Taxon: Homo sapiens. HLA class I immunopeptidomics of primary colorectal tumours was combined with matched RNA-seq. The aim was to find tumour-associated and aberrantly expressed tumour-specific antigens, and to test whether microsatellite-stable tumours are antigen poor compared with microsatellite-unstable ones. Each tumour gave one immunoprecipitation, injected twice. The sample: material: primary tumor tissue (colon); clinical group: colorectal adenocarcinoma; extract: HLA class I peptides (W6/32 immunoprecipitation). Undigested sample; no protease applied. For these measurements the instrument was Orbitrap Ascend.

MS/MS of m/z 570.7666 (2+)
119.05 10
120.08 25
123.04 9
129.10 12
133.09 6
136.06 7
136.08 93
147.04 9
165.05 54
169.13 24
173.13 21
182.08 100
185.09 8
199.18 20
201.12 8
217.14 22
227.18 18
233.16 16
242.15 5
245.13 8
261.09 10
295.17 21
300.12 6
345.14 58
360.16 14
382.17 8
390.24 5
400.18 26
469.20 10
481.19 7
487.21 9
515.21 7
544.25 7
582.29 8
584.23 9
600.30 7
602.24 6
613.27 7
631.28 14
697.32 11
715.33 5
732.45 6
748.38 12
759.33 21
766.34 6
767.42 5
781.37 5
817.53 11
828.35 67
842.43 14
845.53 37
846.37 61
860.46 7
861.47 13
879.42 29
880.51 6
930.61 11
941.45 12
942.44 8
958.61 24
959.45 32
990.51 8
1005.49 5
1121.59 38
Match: LMDPSSQSLY
Confidence in the match: 99%
Competing matches: none
Modified residues: none
Molecular formula: C49H77N11O18S
Calculated monoisotopic mass: 1139.5169 Da
Mass error: +1.6 ppm
Matched intensity: 49%
Cleavages seen: 7 of 9
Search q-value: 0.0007
From protein: Unconventional myosin-XVB (MYO15B, Q96JP2)
Protein positions: 3018-3027
Measured neutral mass: 1139.519 Da
Stretches of unproven order: L1-M2, P4-S5
Marked peaks: {"y1": 182.08, "y2": 295.17, "y7": 781.37, "b2": 245.13, "b3": 360.16, "b5": 544.25, "b6": 631.28, "b7": 759.33, "b8": 846.37, "b9": 959.45, "b6-H2O": 613.27, "b8-H2O": 828.35, "b9-H2O": 941.45, "a2": 217.14, "int. SL-CO": 173.13, "int. PS": 185.09, "int. SL": 201.12, "int. DPS": 300.12, "int. PSSQ": 400.18, "int. PSSQS": 487.21, "int. PSSQSL": 600.30, "imm Y": 136.08}